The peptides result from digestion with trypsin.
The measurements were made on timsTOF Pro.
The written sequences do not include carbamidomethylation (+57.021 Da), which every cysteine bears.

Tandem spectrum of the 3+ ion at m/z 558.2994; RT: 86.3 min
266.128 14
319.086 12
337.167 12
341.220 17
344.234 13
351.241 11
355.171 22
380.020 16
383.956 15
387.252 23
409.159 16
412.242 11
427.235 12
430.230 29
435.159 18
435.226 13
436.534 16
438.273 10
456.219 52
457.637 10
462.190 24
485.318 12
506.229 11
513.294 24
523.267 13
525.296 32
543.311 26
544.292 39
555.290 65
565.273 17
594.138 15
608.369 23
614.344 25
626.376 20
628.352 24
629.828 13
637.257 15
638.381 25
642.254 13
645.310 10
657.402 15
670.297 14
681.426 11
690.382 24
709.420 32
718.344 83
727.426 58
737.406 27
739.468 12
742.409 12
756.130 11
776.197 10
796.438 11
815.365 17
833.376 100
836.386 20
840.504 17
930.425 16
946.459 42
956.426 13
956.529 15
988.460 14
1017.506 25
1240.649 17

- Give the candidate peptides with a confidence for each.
  1. ITTVQLAIDYVTAHQ (99%)

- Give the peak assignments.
  355.171 y3 | 430.230 internal TTVQ | 456.219 y4 | 525.296 b5-H2O | 543.311 b5 | 555.290 y5 | 629.828 y11^2 | 638.381 b6-H2O | 709.420 b7-H2O | 718.344 y6 | 727.426 b7 | 815.365 y7-H2O | 833.376 y7 | 840.504 b8 | 946.459 y8 | 1017.506 y9 | 1240.649 y11-H2O

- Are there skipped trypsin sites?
  Zero missed sites.